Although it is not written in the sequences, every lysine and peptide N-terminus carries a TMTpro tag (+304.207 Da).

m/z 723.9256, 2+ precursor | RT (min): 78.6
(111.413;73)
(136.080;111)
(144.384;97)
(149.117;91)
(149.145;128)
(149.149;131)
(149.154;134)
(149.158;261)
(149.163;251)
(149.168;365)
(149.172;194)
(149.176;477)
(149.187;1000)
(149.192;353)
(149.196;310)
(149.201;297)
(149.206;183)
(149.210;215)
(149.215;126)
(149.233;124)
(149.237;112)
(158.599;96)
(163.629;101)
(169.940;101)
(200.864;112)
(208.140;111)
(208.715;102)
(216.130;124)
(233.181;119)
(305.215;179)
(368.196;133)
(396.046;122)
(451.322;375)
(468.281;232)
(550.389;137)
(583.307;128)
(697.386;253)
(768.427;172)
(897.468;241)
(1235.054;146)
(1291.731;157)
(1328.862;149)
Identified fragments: y1 (451.322) | y2 (550.389) | b1 (468.281) | b4 (697.386) | b5 (768.427) | b6 (897.468) | cleaved tag (305.215)
Interpretation: YGTAAEVK
Estimated confidence: confident
Alternative assignments: none
PTMs: only the fixed ones
Error: -0.6 ppm
Share of listed intensity explained: 19%
Protein: Matrilin-4 (Matn4, O89029)
Position in protein: 445-452
Protein's organism: Mus musculus
Observed mass: 1445.837 Da

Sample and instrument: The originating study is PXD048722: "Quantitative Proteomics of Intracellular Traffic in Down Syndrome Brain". Derived from Mus musculus. Enzyme used for proteolysis: trypsin. Spectrometer: Orbitrap Fusion.